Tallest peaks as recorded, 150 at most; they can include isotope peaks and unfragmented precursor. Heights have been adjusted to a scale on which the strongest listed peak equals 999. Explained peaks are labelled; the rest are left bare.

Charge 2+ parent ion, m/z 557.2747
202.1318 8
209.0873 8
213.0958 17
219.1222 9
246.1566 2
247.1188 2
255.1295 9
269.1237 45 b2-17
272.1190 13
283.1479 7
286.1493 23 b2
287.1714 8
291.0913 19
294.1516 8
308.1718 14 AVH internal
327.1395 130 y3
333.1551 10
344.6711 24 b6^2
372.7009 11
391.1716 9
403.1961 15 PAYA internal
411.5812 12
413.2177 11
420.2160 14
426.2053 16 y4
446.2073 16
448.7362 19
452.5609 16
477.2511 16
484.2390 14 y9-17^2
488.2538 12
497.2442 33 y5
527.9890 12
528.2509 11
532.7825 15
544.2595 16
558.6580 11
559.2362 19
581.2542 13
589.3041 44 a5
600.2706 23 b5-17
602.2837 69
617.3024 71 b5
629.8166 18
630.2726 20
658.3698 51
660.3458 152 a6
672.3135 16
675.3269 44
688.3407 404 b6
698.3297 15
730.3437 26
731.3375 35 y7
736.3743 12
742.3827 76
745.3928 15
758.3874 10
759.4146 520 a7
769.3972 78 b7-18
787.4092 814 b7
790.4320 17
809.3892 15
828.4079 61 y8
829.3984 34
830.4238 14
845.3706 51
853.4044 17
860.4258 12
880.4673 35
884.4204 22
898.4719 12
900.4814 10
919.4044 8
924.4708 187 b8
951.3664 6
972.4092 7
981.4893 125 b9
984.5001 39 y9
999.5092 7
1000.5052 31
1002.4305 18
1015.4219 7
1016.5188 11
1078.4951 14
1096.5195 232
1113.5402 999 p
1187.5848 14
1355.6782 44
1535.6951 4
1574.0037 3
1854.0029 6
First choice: ERPAYAVHGN, probability 0.99
Monoisotopic mass: 1112.5363 Da
Mass error: -1.3 ppm
Matched intensity: 74%
Backbone bonds with an ion: 8 of 9
From protein: Coatomer subunit alpha (Copa, Q8CIE6)
Location: 322-331
Taxon: Mus musculus
Order not fixed by the main ion series: A4-Y5

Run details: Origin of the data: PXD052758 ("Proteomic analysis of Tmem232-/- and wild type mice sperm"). The sample under study is from Mus musculus. Recorded for this sample: material: sperm from caudal epididymis; time: 8 weeks old; multiplexed genotypes: Tmem232 knockout and wild type. Proteins were cut into peptides with trypsin. Note that the instrument was timsTOF Pro. The software merged each recognised isotope cluster into one peak at charge 1.